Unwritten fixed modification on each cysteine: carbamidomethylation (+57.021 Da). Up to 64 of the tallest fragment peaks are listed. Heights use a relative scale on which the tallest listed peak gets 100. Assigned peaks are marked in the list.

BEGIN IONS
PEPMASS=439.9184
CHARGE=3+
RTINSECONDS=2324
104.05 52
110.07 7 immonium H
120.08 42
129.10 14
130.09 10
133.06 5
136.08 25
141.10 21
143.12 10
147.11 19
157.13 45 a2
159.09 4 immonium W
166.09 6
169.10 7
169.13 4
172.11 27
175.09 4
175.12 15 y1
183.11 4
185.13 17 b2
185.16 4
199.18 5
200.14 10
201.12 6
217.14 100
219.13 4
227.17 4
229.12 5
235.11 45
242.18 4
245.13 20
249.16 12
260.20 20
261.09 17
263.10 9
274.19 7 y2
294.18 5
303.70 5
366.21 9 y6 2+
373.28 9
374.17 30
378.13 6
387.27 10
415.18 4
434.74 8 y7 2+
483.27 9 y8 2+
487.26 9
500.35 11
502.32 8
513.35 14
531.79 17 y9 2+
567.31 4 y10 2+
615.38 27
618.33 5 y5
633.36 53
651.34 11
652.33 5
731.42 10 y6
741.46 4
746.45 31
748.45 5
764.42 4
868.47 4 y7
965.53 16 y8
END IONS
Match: AIAPPHLTWGVR (prob. 99%)
Modifications: none
Calculated monoisotopic mass: 1316.7353 Da
Mass error: -1.5 ppm
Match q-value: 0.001
Precursor neutral mass: 1316.733 Da
Specificity: one end was not made by the enzyme
Order not shown by the fragments: A1-I2, T8-G10

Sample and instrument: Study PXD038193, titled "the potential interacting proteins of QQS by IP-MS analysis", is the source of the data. The sample under study is from Arabidopsis thaliana. The sample: material: anthers; time: flower stage 12-15; genotype: QQS overexpression (35S:QQS-Flag); extract: anti-FLAG immunoprecipitation. Proteins were proteolysed with trypsin. Setup: LTQ, HCD.